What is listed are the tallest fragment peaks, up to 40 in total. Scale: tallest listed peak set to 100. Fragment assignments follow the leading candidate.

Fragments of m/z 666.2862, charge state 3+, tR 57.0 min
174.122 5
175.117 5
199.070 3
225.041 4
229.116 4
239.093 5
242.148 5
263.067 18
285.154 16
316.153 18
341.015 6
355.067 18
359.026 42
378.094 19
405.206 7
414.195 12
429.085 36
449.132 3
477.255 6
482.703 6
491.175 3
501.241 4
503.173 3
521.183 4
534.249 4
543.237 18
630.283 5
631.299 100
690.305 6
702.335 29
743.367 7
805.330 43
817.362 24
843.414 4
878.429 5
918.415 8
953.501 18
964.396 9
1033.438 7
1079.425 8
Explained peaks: y1 +R 175.117, y3 +TE 405.206, y4 +E 534.249, y5 +P 631.299, y5^2 316.153, y6 +A 702.335, y7 +D 817.362, y8 +M[Oxidation] 964.396, y8^2 482.703, y9 +D 1079.425, b2 +[Carbamidomethyl]-VQ 285.154, b3 +E 414.195, b4 +E 543.237, b5 +F 690.305, b6 +D 805.330, b7 +I 918.415, b8 +D 1033.438, int(DI) 229.116, int(DM[Oxidation]) 263.067, int(DM[Oxidation]D) 378.094, int(DM[Oxidation]DA) 449.132, int(DIDM[Oxidation]) 491.175, int(EEFD) 521.183
Proposed sequence: [Carbamidomethyl]-VQEEFDIDM[Oxidation]DAPETER
ID confidence: 75%
Also possible: -
Precursor neutral mass: 1995.837 Da

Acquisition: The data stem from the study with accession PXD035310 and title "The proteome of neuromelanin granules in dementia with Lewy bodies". The material is from Homo sapiens. Digestion of the proteins employed trypsin. Precursors were fragmented using HCD; instrument: Orbitrap Fusion Lumos.